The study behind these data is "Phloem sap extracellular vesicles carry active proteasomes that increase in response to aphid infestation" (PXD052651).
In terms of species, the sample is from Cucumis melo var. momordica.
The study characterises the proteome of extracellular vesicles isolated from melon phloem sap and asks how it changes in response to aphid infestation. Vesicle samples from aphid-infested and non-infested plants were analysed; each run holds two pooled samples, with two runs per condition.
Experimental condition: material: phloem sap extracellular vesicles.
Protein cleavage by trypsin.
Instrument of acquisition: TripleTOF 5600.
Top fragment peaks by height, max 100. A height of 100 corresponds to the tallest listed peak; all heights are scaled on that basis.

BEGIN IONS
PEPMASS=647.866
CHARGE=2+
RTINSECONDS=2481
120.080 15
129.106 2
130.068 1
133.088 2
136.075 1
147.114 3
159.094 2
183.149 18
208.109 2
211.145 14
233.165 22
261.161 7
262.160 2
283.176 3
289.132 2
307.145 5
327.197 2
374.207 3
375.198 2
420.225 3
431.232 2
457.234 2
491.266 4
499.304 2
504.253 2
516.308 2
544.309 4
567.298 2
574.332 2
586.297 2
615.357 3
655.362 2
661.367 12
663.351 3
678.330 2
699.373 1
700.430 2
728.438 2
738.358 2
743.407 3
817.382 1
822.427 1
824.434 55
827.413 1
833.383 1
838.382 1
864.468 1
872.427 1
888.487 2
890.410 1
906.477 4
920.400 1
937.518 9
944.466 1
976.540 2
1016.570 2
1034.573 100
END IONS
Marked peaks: 147.114 = y1; 307.145 = y2; 420.225 = y3; 491.266 = y4; 661.367 = y6; 824.434 = y7; 937.518 = y8; 1034.573 = y9; 574.332 = y10++; 261.161 = b2; 289.132 = y2-H2O; 233.165 = a2; 183.149 = internal LP-CO; 211.145 = internal LP; 374.207 = internal PLY; 431.232 = internal PLYG; 120.080 = imm F; 136.075 = imm Y
Proposed peptides:
1. FLPLYGLALC(+57.02)K	99%
Formula: C63H99N13O14S | Calculated mass: 1293.7155 Da | Matched intensity: 79% | From protein: Protein transport protein Sec24-like (E5676_scaffold16G004610, A0A5A7UBK7) | Organism: Cucumis melo